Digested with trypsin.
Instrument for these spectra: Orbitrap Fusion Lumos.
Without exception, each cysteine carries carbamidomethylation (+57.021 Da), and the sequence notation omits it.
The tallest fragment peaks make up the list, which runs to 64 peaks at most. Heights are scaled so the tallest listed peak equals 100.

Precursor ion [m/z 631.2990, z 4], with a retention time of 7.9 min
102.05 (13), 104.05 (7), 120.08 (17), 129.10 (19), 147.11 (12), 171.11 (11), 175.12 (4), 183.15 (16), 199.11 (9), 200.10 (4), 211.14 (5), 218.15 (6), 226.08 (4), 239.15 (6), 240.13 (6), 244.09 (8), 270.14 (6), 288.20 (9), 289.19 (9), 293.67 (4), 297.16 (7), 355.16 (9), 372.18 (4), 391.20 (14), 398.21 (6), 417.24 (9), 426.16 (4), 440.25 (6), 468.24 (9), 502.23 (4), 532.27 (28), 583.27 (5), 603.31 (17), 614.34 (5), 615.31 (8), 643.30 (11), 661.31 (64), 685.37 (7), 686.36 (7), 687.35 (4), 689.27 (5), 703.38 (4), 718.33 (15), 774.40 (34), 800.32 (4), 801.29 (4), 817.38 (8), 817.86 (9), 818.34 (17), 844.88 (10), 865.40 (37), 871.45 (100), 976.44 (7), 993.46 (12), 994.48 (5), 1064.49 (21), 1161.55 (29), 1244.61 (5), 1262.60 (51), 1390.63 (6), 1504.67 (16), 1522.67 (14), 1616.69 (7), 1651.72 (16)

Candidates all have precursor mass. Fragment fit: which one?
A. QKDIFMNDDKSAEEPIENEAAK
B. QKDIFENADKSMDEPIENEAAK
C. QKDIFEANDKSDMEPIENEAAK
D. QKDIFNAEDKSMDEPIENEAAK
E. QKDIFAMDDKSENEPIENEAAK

E, that is, QKDIFAMDDKSENEPIENEAAK.

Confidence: 99%
Labelled peaks: 102.05 immonium E | 104.05 immonium M | 120.08 b2-H2O++ | 129.10 y1-H2O+ | 147.11 y1+ | 183.15 internal PI-CO | 211.14 internal PI | 218.15 y2+ | 226.08 internal EN-H2O | 239.15 b2-H2O+ | 240.13 b2-NH3+ | 244.09 internal EN | 289.19 y3+ | 355.16 b3-NH3+ | 372.18 b3+ | 468.24 b4-NH3+ | 532.27 y5+ | 583.27 internal PIENE | 614.34 b5-H2O+ | 615.31 b5-NH3+ | 643.30 y6-H2O+ | 661.31 y6+ | 685.37 b6-H2O+ | 686.36 b6-NH3+ | 703.38 b6+ | 774.40 y7+ | 817.38 b7-NH3+ | 817.86 b14-NH3++ | 844.88 y15++ | 871.45 y8+ | 1390.63 b12-H2O+ | 1504.67 b13-H2O+ | 1522.67 b13+ | 1651.72 b14+